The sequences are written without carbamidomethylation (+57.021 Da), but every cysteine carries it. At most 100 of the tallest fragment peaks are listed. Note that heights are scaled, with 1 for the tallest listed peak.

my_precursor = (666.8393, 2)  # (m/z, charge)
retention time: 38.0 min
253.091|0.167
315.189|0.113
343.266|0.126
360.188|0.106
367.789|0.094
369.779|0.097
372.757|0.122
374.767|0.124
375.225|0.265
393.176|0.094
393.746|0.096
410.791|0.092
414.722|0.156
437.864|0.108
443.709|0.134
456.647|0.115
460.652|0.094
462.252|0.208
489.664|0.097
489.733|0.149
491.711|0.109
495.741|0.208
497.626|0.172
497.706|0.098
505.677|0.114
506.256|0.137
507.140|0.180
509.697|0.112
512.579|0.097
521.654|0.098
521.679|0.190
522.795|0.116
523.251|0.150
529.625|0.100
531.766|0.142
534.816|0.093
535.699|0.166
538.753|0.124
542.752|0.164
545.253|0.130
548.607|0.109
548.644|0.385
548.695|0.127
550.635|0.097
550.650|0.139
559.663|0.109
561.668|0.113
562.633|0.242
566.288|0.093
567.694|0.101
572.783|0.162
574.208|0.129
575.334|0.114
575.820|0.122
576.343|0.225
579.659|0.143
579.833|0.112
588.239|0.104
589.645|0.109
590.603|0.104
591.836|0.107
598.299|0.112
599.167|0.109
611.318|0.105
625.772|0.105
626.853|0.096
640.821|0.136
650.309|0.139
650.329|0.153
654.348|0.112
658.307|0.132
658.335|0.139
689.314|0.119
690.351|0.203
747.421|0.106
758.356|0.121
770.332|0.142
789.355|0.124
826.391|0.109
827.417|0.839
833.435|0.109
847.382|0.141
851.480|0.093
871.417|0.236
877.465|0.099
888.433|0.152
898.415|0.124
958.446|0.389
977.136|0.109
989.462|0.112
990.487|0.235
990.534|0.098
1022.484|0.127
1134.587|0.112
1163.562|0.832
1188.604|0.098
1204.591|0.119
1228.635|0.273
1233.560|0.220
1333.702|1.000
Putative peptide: GLTAYHDISLDK
Probability correct: 90%
Runners-up: none close
Modifications: none
Theoretical neutral mass: 1331.6721 Da
Precursor error: -6.1 ppm
Explained intensity: 20%
Bonds covered: 6 of 11
Species: Bos taurus
Order not shown by the fragments: G1-A4, L10-K12
Assigned peaks: 375.225 (y3), 462.252 (y4), 575.334 (y5), 690.351 (y6), 827.417 (y7), 990.487 (y8), 495.741 (y8^2), 506.256 (b5), 758.356 (b7), 871.417 (b8), 958.446 (b9), 572.783 (y10-18^2), 658.335 (precursor-17^2)

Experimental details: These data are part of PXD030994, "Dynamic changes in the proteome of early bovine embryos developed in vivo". The specimen is from Bos taurus. Experimental condition: strain: Holstein (donor dams); material: pooled embryos; setting: developed in vivo; time: 8-12 cell stage. The protein sample was treated with trypsin for digestion. The instrument used was timsTOF Pro.